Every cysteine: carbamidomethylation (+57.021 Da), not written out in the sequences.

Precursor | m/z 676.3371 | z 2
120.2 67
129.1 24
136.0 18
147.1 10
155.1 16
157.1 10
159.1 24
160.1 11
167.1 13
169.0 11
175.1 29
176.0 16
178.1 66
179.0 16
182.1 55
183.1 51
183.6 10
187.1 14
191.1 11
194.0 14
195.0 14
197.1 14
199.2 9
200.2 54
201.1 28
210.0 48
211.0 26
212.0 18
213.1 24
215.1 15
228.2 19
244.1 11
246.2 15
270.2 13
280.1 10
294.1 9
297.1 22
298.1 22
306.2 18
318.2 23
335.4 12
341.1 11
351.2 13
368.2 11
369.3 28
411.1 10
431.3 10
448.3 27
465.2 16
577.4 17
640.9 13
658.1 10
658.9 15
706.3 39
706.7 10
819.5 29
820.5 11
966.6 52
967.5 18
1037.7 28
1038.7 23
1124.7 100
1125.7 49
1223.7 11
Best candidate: QVSAFLEEICR (99%)
Chemical formula: C58H94N16O19S; Theoretical neutral mass: 1350.6602 Da; Precursor error: -0.4 ppm; Cleavages seen: 9 of 10; Observed mass: 1350.660 Da; Peptide ends: one end was not made by the enzyme
Assignments:
m/z 175.1: y1+
m/z 448.3: y3+
m/z 577.4: y4+
m/z 706.3: y5+
m/z 819.5: y6+
m/z 966.6: y7+
m/z 1037.7: y8+
m/z 1124.7: y9+
m/z 1223.7: y10+
m/z 228.2: b2+
m/z 318.2: y2-NH3+
m/z 431.3: y3-NH3+
m/z 298.1: b3-NH3+
m/z 368.2: b4-H2O+
m/z 369.3: b4-NH3+
m/z 200.2: a2+
m/z 120.2: immonium F
m/z 820.5: y6+ 13C
m/z 967.5: y7+ 13C
m/z 1038.7: y8+ 13C
m/z 1125.7: y9+ 13C

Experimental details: Cleaved with trypsin. Fragmentation by HCD. Fragment masses are of low resolution, good to about 0.5 m/z.